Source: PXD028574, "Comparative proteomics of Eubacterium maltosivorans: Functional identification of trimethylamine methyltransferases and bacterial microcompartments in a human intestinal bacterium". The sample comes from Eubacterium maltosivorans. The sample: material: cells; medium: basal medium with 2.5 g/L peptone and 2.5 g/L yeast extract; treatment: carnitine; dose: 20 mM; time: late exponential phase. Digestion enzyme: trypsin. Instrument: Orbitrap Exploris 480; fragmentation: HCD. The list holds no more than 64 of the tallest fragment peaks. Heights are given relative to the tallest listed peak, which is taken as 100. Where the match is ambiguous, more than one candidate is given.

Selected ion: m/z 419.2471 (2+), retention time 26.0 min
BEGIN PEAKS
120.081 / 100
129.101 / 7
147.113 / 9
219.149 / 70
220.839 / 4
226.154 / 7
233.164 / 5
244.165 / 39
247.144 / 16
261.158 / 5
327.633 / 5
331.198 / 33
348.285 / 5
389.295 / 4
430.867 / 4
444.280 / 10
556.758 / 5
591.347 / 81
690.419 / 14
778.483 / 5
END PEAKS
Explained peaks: 147.113 is y1; 244.165 is y2; 331.198 is y3; 444.280 is y4; 591.347 is y5; 690.419 is y6; 247.144 is b2; 129.101 is y1-H2O; 226.154 is y2-H2O; 219.149 is a2; 233.164 is int(FI-CO); 261.158 is int(FI); 120.081 is immonium F
Rank 1: FVFISPK
ID confidence: 99%
Alternatives: -
Modifications: none; Elemental formula: C43H64N8O9; Error: +0.0 ppm; Matched intensity: 93%; Protein's organism: Eubacterium maltosivorans; Observed mass: 836.480 Da; Order not shown by the fragments: none